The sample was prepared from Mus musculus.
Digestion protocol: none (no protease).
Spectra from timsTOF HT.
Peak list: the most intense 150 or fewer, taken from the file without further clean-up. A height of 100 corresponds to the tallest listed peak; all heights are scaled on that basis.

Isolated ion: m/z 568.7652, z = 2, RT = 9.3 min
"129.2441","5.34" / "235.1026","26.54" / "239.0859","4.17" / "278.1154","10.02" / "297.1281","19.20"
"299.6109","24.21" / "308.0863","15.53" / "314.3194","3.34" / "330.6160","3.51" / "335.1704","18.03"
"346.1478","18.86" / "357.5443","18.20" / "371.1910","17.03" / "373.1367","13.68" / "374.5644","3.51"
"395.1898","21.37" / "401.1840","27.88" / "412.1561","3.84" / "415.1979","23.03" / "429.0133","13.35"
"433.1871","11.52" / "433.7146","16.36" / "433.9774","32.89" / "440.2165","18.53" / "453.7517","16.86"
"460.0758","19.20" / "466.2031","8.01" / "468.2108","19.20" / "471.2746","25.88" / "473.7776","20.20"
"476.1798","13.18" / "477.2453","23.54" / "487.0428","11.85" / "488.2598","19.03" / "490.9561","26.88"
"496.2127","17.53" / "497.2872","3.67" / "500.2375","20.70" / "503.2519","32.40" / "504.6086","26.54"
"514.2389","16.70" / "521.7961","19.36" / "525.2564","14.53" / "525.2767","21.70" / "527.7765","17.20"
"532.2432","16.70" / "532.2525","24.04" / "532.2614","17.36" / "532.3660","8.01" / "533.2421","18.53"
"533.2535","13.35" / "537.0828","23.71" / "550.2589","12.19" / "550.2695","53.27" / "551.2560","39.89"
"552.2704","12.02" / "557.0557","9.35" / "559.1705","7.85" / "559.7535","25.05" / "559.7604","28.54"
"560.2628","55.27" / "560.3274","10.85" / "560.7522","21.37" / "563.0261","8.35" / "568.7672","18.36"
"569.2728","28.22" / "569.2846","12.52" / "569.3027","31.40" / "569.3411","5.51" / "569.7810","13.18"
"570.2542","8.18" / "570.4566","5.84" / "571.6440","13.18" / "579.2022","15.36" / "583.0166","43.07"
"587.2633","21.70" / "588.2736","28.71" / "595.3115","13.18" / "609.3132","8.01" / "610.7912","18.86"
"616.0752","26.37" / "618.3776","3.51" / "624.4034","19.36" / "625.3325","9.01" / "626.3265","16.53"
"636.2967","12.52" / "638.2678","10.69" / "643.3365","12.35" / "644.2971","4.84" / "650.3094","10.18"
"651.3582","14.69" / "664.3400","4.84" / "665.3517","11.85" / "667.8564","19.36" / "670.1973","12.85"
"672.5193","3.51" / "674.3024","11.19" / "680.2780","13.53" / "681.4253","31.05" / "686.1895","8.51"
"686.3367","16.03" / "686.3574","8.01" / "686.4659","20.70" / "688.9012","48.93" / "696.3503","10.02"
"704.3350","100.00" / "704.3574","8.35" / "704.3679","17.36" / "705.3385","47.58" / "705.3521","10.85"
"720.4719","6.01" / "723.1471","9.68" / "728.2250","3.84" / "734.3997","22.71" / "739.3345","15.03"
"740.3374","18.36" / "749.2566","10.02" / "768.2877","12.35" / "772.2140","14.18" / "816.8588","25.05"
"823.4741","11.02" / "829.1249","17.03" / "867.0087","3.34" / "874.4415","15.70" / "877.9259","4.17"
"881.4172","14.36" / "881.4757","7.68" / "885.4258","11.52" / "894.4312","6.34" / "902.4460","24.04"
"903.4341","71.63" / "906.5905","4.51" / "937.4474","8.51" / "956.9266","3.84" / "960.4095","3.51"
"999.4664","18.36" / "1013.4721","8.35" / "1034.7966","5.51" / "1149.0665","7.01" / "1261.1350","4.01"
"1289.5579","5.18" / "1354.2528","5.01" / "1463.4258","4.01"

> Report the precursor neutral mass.
1135.516 Da, which is the difference m/z − 1.00728 multiplied by 2.

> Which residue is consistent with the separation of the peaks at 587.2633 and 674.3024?
Observed 87.0391, residue mass 87.0320, matched to serine (S).

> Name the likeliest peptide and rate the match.
#1 HPEVSPGPTDT [almost certain]

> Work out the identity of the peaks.
433.1871 y4; 587.2633 y6; 674.3024 y7; 999.4664 y10; 550.2589 b5; 704.3350 b7; 902.4460 b9; 346.1478 b3-H2O; 532.2525 b5-H2O; 686.3367 b7-H2O; 500.2375 b10-H2O^2+; 874.4415 a9; 559.7604 precursor-H2O^2+; 568.7672 precursor^2+; 705.3385 b7 isotope

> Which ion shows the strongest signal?
Peak at m/z 704.3350, assigned b7: the first 7 residues (HPEVSPG), charge 1+.